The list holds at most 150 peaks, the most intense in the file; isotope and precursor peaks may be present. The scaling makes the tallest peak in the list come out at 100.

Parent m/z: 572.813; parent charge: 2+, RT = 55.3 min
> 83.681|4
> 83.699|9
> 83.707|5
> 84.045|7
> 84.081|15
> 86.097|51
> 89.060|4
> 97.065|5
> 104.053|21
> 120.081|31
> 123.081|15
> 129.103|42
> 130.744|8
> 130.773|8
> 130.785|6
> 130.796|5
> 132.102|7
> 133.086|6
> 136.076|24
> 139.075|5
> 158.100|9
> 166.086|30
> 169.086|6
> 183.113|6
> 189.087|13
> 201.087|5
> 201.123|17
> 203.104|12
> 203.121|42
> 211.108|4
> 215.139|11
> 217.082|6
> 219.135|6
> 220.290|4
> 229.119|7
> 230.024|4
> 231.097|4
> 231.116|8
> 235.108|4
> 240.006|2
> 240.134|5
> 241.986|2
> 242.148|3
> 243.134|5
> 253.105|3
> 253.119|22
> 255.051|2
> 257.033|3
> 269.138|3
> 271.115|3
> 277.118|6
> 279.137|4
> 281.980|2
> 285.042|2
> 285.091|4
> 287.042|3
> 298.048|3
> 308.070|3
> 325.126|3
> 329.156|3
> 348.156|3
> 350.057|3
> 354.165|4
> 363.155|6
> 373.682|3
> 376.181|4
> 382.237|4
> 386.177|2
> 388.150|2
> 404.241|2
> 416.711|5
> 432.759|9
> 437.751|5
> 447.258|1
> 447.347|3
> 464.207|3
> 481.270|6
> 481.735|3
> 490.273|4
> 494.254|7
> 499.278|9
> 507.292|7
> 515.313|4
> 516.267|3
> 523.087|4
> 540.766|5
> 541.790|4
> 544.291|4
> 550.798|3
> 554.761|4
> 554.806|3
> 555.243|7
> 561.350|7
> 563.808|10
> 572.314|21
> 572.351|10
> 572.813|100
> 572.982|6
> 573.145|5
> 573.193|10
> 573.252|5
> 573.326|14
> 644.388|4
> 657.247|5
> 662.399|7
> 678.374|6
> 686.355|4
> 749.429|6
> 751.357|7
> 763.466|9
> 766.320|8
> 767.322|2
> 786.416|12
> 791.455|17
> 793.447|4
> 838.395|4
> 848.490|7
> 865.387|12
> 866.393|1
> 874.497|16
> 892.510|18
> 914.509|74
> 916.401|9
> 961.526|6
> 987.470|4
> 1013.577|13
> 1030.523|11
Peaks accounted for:
y1 +F: 166.086
y2 +S: 253.119
y3 +T: 354.165
y6 +RYL: 786.416
y7 +K: 914.509
y8 +V: 1013.577
y8^2: 507.292
b2 +MV: 231.116
b4 +KR: 515.313
b5 +Y: 678.374
b6 +L: 791.455
b7 +T: 892.510
b8^2 +S: 490.273
y2-H2O: 235.108
b7-H2O: 874.497
b7-H2O^2: 437.751
b8-H2O: 961.526
b8-H2O^2: 481.270
a2: 203.121
a6: 763.466
prec-H2O^2: 563.808
prec^2: 572.813
int(TS): 189.087
int(LT): 215.139
int(KRYL): 561.350
immonium K-NH3: 84.081
immonium L/I: 86.097
immonium M: 104.053
immonium F: 120.081
immonium Y: 136.076
Top candidate: MVKRYLTSF
Confidence: very high
Elemental formula: C53H85N13O13S; Calculated mass: 1143.6111 Da; Bonds covered: 8 of 8; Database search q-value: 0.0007; Taxon: Homo sapiens; Precursor neutral mass: 1143.611 Da; Residues whose order the peaks leave open: none

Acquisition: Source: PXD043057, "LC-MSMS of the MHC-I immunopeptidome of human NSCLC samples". Organism(s): Homo sapiens. The sample: material: lung tumor tissue; clinical group: non-small cell lung carcinoma; extract: MHC class I immunoprecipitation (W6/32), eluted peptides. No digest: the peptides were measured without adding a protease. What were the spectra measured on? orbitrap.